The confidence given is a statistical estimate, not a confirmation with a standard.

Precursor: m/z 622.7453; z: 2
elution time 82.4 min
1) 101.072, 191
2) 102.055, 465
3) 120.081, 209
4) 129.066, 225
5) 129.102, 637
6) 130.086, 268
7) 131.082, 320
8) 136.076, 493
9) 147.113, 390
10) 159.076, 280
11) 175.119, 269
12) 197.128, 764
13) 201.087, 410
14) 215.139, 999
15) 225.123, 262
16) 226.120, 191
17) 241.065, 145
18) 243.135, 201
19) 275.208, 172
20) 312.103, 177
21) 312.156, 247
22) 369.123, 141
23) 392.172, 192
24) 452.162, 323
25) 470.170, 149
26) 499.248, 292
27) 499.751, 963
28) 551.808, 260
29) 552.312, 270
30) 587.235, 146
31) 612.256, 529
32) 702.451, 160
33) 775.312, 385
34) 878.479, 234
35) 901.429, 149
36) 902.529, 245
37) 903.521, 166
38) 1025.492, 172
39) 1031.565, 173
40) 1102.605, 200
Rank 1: C[Pyro-carbamidomethyl]PAGTYGYGC[Carbamidomethyl]R [leaning, 75%]
Precursor neutral mass: 1243.476 Da
Matched peaks:
136.076	immonium Y
175.119	y(1)
226.120	internal PAG
241.065	b(2)
312.103	b(3)
369.123	b(4)
392.172	y(3)
452.162	b(5)-H2O
470.170	b(5)
612.256	y(5)

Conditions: Sample: Macaca mulatta. Experimental condition: material: cerebrospinal fluid. Enzyme: trypsin. Tandem mass spectra were obtained on Q Exactive by means of HCD fragmentation.